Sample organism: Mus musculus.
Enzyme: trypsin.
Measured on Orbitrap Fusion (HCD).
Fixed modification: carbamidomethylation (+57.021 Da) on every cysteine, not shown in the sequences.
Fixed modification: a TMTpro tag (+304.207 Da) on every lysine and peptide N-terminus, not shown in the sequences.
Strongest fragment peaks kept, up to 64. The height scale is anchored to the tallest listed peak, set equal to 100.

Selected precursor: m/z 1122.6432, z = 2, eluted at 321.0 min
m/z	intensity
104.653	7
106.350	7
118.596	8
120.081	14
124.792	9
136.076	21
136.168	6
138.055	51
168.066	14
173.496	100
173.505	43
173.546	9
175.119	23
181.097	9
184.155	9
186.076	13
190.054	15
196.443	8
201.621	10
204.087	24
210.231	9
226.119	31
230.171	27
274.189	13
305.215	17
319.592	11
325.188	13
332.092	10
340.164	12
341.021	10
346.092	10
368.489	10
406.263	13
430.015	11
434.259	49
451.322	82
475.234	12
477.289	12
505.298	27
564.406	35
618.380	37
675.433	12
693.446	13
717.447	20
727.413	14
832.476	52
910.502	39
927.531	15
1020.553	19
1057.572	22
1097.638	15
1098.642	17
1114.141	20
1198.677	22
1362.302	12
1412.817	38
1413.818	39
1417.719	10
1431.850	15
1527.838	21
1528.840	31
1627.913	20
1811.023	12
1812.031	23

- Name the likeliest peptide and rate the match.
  {"EALVDTLTGILSPVQEVR": 0.99}

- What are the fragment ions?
  832.476	b5
434.259	b1
1413.818	y13 isotope
910.502	y8-NH3
1412.817	y13
618.380	b3
1528.840	y14 isotope
505.298	b2
1812.031	y17 isotope
175.119	y1
1198.677	y11
1527.838	y14
717.447	b4
1114.141	prec-NH3++
305.215	cleaved tag
1098.642	y10 isotope
1097.638	y10
927.531	y8
727.413	y6
325.188	int PVQ
406.263	a1
274.189	y2
1811.023	y17

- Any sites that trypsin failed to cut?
  None present.

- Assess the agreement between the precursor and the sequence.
  Referenced to the computed m/z of 1122.6422, the error is +0.9 ppm.

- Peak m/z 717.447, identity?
  The signal at m/z 717.447 corresponds to b4, namely the first 4 residues (EALV), charge 1+.